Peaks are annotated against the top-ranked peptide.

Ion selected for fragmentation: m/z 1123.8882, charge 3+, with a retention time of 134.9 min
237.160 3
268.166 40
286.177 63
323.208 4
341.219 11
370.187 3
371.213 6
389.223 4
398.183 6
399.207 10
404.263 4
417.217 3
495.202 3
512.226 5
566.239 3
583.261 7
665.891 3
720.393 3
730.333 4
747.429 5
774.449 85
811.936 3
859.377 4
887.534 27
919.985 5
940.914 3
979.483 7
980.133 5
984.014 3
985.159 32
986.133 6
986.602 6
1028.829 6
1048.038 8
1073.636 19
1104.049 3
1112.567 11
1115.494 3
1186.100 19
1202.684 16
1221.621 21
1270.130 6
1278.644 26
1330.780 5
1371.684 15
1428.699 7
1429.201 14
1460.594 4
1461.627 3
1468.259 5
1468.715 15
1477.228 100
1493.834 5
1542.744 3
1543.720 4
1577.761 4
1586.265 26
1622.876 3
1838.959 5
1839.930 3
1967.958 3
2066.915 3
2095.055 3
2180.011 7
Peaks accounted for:
b3-H2O	268.166
b3	286.177
a4	389.223
int PNW	398.183
b4-H2O	399.207
y3	404.263
b4	417.217
int PNWN	512.226
int PNWNA	583.261
y12^2	665.891
int PNWNAF	730.333
y13^2	747.429
y7	774.449
y14^2	811.936
y8	887.534
y16^2	919.985
y17^2	984.014
y9	986.602
y26^3	1028.829
y18^2	1048.038
y10	1073.636
y19-NH3^2	1104.049
y19^2	1112.567
y20^2	1186.100
y11	1202.684
y21^2	1221.621
y22-NH3^2	1270.130
y22^2	1278.644
y12	1330.780
y23^2	1371.684
y24^2	1428.699
y24^2 isotope	1429.201
y25-NH3^2	1468.715
y25^2	1477.228
y13	1493.834
y26^2	1542.744
y27-NH3^2	1577.761
y27^2	1586.265
y14	1622.876
y16	1838.959
y18	2095.055
Matches:
  VVSMPNWNAFEQQSEEYKESVIPSSVTKR	firm, 99%
Elemental formula: C148H229N39O49S
Calculated monoisotopic mass: 3368.6347 Da
Error: +2.4 ppm
Organism: Staphylococcus aureus

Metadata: Sample species: Staphylococcus aureus. Sample details: material: cytoplasmic proteins; method: label-free nanoLC-MS/MS. The enzyme used for digestion was trypsin.